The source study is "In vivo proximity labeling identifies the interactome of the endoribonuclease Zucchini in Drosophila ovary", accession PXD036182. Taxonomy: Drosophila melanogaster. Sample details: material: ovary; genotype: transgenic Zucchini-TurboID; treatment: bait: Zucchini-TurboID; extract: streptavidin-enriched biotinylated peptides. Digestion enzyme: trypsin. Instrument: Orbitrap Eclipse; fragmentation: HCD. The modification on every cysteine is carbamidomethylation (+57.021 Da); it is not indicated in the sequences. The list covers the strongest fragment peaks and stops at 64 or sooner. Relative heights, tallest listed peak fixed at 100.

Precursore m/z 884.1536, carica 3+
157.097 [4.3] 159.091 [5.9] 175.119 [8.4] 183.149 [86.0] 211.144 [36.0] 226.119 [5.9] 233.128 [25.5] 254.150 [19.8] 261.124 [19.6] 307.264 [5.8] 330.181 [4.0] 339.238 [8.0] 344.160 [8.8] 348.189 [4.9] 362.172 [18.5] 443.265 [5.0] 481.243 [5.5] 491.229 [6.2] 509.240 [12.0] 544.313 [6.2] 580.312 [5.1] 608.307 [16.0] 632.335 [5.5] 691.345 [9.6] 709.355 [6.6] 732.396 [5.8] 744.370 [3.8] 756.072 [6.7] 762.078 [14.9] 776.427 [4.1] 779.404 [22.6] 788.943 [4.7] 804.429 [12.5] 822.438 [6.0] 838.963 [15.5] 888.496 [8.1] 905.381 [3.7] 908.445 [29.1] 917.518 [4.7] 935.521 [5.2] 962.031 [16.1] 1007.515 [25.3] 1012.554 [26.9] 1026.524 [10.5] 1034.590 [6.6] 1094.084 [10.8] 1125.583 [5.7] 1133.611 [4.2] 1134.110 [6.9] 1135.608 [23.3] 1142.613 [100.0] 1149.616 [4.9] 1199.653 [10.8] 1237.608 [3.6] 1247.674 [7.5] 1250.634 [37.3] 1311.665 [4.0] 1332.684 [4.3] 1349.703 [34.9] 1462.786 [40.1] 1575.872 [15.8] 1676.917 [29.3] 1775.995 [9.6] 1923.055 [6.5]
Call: GVPLPYTFVTLLVDKVEFTNLER
Probability: 0.99
PTMs: none; Elemental formula: C125H196N28O35; Intensity explained: 81%; Backbone bonds with an ion: 18 of 22; Protein match: GH08048p (Dmel\CG1774, Q9V9W4); Protein positions: 160-182
Peak assignments: y1 = 175.119; y5 = 632.335; y6 = 779.404; y7 = 908.445; y8 = 1007.515; y9 = 1135.608; y10 = 1250.634; y11 = 1349.703; y12 = 1462.786; y13 = 1575.872; y14 = 1676.917; y14²⁺ = 838.963; y15 = 1775.995; y15²⁺ = 888.496; y16 = 1923.055; y16²⁺ = 962.031; y17²⁺ = 1012.554; y18²⁺ = 1094.084; y19²⁺ = 1142.613; y21²⁺ = 1247.674; b2 = 157.097; b3 = 254.150; y11-NH3 = 1332.684; y19-H2O²⁺ = 1133.611; y19-NH3²⁺ = 1134.110; int. PL-CO = 183.149; int. PL = 211.144; int. PY-CO = 233.128; int. PY = 261.124; int. TFV-H2O = 330.181; int. PYT-H2O = 344.160; int. TFV = 348.189; int. PYT = 362.172; int. PYTF = 509.240; int. PYTFV = 608.307; int. PYTFVT = 709.355